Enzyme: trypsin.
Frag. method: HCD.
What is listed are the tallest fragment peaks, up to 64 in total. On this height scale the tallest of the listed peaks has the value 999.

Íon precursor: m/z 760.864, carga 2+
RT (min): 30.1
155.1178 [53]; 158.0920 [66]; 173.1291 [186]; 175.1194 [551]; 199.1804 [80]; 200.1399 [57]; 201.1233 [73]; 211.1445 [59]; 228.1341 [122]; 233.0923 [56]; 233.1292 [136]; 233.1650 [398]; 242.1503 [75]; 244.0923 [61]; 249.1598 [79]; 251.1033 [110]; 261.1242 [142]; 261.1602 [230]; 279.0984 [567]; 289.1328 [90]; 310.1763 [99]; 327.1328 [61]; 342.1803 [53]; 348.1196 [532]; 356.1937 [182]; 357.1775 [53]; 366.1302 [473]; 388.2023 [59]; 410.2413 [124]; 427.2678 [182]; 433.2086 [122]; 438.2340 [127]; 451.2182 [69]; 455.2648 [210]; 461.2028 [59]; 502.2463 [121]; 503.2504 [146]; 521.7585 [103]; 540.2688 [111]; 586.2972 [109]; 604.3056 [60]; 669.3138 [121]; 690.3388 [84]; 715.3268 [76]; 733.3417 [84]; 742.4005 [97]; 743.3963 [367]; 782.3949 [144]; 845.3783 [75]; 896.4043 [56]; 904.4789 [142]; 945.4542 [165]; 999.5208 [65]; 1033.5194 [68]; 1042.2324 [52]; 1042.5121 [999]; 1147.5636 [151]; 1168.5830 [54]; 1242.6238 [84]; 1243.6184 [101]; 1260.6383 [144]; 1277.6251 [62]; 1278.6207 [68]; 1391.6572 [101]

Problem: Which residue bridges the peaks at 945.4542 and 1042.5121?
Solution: It works out to 97.0579, which fits proline (P) (residue mass 97.0528).

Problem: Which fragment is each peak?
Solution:
| m/z | ion |
|---|---|
| 251.10 | a2 |
| 279.10 | b2 |
| 310.18 | y2 |
| 348.12 | b3-H2O |
| 366.13 | b3 |
| 461.20 | b4-H2O |
| 503.25 | internal-PYIE |
| 521.76 | y8 2+ |
| 540.27 | y4 |
| 669.31 | y5 |
| 733.34 | internal-PYIETE |
| 782.39 | y6 |
| 945.45 | y7 |
| 1042.51 | y8 |
| 1242.62 | y10 |
| 1243.62 | y10 iso1 |

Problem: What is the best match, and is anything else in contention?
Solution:
  YDSIPYIETEYK: high
Further peaks fit a co-eluting peptide: FIINETIDNSNIK [z=2] - b2 261.16, y6 690.34, y8 904.48, y9 1033.52, b10 1147.56, y11 1260.64